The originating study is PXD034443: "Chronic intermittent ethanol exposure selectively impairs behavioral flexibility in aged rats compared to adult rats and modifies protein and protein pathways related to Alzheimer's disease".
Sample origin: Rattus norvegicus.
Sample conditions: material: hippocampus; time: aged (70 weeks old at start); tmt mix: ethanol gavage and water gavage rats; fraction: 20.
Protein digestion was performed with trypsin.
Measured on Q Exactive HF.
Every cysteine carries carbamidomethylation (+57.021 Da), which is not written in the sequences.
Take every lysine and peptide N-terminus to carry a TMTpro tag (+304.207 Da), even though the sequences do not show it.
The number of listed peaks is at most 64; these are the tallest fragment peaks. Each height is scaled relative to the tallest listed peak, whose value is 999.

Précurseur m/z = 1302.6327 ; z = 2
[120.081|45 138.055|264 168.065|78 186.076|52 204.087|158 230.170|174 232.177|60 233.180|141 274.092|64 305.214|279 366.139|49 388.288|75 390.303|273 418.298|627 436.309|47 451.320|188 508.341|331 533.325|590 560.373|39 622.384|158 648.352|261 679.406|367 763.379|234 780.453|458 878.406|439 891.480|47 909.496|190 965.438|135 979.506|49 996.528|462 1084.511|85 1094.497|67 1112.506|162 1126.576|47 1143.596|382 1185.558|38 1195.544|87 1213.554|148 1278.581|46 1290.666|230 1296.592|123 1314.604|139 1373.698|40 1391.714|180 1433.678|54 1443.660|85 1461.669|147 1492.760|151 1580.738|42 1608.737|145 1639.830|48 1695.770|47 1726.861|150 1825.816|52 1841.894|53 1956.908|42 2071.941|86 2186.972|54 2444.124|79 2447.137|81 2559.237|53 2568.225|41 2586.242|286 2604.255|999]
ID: IN[Deamidated]DDDSFTTFFSETGNGK, 99%
Modifications: deamidation on N2 | Error: -0.6 ppm | Share of listed intensity explained: 83% | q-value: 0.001 | Precursor neutral mass: 2603.251 Da
Labelled peaks:
120.081,Imm-F
305.214,tag ion
390.303,a1
418.298,b1
451.320,y1
508.341,y2
533.325,b2
622.384,y3
648.352,b3
679.406,y4
763.379,b4
780.453,y5
878.406,b5
891.480,y6-18
909.496,y6
965.438,b6
979.506,y7-17
996.528,y7
1084.511,a7
1094.497,b7-18
1112.506,b7
1126.576,y8-17
1143.596,y8
1185.558,a8
1195.544,b8-18
1213.554,b8
1290.666,y9
1296.592,b9-18
1314.604,b9
1373.698,y10-18
1391.714,y10
1433.678,a10
1443.660,b10-18
1461.669,b10
1492.760,y11
1580.738,a11
1608.737,b11
1639.830,y12
1695.770,b12
1726.861,y13
1841.894,y14
1956.908,y15
2071.941,y16
2186.972,y17
2604.255,parent